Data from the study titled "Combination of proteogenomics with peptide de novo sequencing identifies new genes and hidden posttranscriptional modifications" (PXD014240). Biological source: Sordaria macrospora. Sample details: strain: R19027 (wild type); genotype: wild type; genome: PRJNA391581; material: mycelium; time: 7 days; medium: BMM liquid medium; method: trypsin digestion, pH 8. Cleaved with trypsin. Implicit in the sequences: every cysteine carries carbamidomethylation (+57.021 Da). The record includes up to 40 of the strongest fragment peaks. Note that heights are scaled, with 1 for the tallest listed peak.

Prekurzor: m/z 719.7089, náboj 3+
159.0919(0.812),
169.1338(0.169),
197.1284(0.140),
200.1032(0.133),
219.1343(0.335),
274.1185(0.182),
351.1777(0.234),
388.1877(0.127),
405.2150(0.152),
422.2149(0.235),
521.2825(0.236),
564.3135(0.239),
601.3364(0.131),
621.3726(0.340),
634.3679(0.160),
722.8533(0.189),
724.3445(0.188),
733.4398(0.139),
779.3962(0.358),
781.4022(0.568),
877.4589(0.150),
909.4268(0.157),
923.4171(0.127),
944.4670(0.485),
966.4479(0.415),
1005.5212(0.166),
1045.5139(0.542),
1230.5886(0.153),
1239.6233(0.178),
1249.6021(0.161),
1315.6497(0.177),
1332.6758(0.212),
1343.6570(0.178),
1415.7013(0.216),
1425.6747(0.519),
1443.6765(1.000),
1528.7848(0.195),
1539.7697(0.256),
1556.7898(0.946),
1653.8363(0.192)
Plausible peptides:
1. NVHAVIVGEHGDSQLPVWSL, probability 0.99
Theoretical neutral mass: 2156.1015 Da
Mass error: +1.6 ppm
Protein match: L-lactate dehydrogenase (SMACR_01412, A0A8S8ZVU1)
Residues: 176-195
Protein's organism: Sordaria macrospora
Cleavage: one end was not made by the enzyme
Fragment assignments: imm. W at 159.0919; internal PV-28 at 169.1338; internal PV at 197.1284; y2 at 219.1343; internal WS at 274.1185; b3 at 351.1777; y3 at 405.2150; b4 at 422.2149; b5 at 521.2825; y5 at 601.3364; b6 at 634.3679; b7 at 733.4398; b13 at 1315.6497; b14-18 at 1425.6747; a15 at 1528.7848; b15-17 at 1539.7697; b15 at 1556.7898; b16 at 1653.8363